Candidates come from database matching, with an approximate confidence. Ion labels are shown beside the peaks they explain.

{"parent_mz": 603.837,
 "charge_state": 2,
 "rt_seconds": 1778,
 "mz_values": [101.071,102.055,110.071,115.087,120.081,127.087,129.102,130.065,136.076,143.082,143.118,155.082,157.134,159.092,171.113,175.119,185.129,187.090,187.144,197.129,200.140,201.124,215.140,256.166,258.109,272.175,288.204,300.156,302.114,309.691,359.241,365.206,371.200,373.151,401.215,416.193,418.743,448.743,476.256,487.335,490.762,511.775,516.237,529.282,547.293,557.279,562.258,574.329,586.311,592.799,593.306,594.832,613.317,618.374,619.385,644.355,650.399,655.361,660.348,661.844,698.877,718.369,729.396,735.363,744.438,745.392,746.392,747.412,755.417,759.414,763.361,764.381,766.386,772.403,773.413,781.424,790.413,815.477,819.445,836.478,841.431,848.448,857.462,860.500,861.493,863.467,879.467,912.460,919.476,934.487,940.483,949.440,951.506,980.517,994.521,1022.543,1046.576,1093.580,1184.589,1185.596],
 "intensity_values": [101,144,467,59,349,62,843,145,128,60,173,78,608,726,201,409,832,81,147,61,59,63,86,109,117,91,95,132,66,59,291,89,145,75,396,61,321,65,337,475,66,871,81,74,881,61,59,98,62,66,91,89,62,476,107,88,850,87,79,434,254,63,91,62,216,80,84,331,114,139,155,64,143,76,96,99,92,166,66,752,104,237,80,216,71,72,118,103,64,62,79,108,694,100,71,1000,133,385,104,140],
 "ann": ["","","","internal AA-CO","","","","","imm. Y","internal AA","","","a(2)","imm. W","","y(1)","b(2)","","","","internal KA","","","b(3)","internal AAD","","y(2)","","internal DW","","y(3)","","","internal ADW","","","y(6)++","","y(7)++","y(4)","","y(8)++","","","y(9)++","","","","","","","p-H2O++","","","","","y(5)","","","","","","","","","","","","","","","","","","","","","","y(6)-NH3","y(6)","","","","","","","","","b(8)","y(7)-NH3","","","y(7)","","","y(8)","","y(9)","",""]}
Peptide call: LAADWYKALR (prob. 0.99)
Mods: none | Formula: C57H87N15O14 | Calculated mass: 1205.6557 Da | Bond coverage: 9 of 9 | Observed mass: 1205.659 Da | Residues the ladder does not order: none
Apparently also in the isolation window: FKDGDTVWIEPFRAK (3+, m/z 603.65): y(5) 618.374, y(6) 747.412, b(7) 763.361, y(7) 860.500, b(8) 949.440, y(8) 1046.576

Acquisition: The sample is from Akkermansia muciniphila ATCC BAA-835. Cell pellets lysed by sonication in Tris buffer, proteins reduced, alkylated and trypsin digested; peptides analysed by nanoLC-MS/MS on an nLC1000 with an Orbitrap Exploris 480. Recorded for this sample: strain: MucT (ATCC BAA-835); material: cells; medium: basal medium; treatment: vehicle control; time: 21 h. Proteolysis was carried out with trypsin. Data were collected with HCD fragmentation on Orbitrap Exploris 480.